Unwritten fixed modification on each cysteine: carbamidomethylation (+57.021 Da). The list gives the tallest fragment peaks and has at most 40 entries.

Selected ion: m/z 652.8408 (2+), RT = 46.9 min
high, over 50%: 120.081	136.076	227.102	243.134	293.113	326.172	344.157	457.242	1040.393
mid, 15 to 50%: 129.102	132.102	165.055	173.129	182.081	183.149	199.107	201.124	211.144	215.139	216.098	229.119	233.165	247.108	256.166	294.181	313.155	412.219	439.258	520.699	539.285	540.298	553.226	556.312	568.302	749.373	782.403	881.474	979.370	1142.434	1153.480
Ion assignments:
- 182.081: y_1
- 749.373: y_6
- 216.098: b_2
- 344.157: b_3
- 457.242: b_4
- 556.312: b_5
- 782.403: b_7
- 881.474: b_8
- 293.113: y_2-18
- 539.285: b_5-17
- 326.172: int(VPE)
- 439.258: int(LVPE)
- 568.302: int(PEVLE)
- 136.076: Imm-Y
Rank 1: TNQLVPEVLEY
Certainty: 99%
Precursor error: +0.8 ppm | Matched intensity: 46% | Bond coverage: 7 of 10 | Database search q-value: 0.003 | Protein: Bifunctional purine biosynthetic protein ADE5,7 (ADE57, P07244) | Order taken from the database: T1-N2, P6-E7, L9-E10

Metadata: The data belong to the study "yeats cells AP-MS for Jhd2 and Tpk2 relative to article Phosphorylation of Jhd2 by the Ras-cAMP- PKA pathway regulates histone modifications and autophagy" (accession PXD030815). The origin of the sample is Saccharomyces cerevisiae. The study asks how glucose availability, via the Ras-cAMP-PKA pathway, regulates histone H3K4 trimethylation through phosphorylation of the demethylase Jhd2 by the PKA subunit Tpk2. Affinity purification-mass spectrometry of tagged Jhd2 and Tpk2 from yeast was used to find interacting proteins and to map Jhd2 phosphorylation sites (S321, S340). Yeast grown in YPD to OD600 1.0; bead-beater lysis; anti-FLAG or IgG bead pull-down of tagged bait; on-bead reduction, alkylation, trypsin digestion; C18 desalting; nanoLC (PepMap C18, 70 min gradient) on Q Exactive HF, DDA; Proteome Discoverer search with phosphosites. The sample: material: affinity-purified protein complexes from cell lysate; medium: YPD rich medium; time: grown to OD600 1.0; extract: anti-FLAG or IgG bead affinity purification, on-bead trypsin digest. The protein sample was treated with trypsin for digestion. Acquisition: HCD on Q Exactive HF.